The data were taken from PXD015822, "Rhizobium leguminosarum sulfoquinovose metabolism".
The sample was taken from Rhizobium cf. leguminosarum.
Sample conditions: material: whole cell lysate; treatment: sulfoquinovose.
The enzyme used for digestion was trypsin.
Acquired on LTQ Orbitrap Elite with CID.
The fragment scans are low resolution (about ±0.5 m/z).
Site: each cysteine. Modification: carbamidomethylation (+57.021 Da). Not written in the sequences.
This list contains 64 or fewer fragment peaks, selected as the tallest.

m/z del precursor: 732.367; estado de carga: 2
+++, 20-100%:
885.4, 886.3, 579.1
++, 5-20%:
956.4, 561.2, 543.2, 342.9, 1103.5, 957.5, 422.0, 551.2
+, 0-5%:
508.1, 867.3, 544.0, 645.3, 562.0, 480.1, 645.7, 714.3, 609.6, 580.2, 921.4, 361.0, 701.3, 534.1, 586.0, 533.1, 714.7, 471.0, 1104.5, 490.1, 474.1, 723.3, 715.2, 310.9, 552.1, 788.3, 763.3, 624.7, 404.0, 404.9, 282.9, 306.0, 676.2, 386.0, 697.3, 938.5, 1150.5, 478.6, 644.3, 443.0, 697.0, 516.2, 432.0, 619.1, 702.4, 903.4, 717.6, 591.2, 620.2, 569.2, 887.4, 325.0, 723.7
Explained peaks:
m/z 342.9: b3-18
m/z 361.0: b3
m/z 480.1: a4
m/z 490.1: b4-18
m/z 508.1: b4
m/z 543.2: y5
m/z 544.0: y5 M+1
m/z 551.2: a5
m/z 561.2: b5-18
m/z 562.0: b5-18 M+1
m/z 579.1: b5
m/z 580.2: b5 M+1
m/z 644.3: y6
m/z 645.3: y12(2+)
m/z 701.3: y7
m/z 702.4: y7 M+1
m/z 723.3: precursor-18(2+)
m/z 763.3: b7
m/z 867.3: y9-18
m/z 885.4: y9
m/z 886.3: y9 M+1
m/z 921.4: b9
m/z 956.4: y10
m/z 957.5: y10 M+1
m/z 1103.5: y11
m/z 1104.5: y11 M+1
Match: SSWFAPSGTPVTAR (confident, 99%)
Modified residues: none
Molecular formula: C66H98N18O20
Cleavages seen: 7 of 13
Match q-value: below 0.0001
Neutral mass: 1462.719 Da
Order not fixed by the main ion series: P6-S7, P10-R14